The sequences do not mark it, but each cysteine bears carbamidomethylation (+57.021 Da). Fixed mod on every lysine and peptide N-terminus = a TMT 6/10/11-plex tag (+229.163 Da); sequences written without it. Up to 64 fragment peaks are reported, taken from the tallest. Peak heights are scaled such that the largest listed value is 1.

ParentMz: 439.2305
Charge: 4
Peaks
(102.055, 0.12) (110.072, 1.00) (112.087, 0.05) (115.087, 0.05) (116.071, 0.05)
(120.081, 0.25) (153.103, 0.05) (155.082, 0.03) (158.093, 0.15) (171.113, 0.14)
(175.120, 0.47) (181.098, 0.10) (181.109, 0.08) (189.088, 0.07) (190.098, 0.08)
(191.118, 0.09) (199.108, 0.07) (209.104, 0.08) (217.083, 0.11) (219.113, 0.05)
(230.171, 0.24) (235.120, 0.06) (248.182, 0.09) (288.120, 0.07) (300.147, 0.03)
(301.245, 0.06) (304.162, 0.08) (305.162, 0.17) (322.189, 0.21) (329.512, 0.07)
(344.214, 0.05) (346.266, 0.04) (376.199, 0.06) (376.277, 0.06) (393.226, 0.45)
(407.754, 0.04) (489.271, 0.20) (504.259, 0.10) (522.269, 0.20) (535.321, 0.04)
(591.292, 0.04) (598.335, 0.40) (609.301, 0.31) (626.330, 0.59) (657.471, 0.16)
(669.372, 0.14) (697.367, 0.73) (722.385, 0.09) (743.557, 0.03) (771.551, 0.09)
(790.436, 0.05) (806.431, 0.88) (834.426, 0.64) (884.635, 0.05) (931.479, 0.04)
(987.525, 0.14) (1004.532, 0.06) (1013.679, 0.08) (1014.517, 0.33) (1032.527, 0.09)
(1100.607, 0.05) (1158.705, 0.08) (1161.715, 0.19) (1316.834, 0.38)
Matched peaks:
mz,ion
175.120,y1
322.189,y2
393.226,y3
522.269,y4
609.301,y5
722.385,y6
489.271,b2
626.330,b3
697.367,b4
834.426,b5
931.479,b6
1032.527,b7
158.093,y1-17
305.162,y2-17
376.199,y3-17
504.259,y4-18
591.292,y5-18
1014.517,b7-18
301.245,a1
598.335,a3
669.372,a4
806.431,a5
1004.532,a7
171.113,internal PT-28
181.098,internal PT-18
181.109,internal HA-28
189.088,internal SE-28
191.118,internal AF-28
199.108,internal PT
209.104,internal HA
217.083,internal SE
219.113,internal AF
235.120,internal HP
288.120,internal SEA
102.055,immonium E
110.072,immonium H
112.087,immonium R-17
120.081,immonium F
230.171,intact tag
Candidates:
  VCHAHPTLSEAFR (0.99)
Modifications: only the fixed ones
Theoretical neutral mass: 1752.8933 Da
Mass error: -0.2 ppm
Explained intensity: 81%
Backbone bonds with an ion: 11 of 12
From protein: Dihydrolipoyl dehydrogenase, mitochondrial (DLD, P09622)
Location: 483-495
Neutral mass: 1752.893 Da
Residues the ladder does not order: V1-C2

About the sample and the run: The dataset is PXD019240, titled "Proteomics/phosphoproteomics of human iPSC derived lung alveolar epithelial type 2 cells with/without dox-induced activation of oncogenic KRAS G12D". The sample derives from Homo sapiens. Recorded for this sample: strain: iPSC line with NKX2-1 GFP and SFTPC tdTomato reporters; material: iPSC-derived alveolar epithelial type 2 cells; genotype: doxycycline-inducible KRAS G12D in AAVS1; extract: whole proteome; tmt mix: doxycycline vs vehicle. For digestion, trypsin was used. The spectra were recorded on Q Exactive HF-X. Processing: isotope clusters collapsed and converted to charge 1; other peaks left as measured.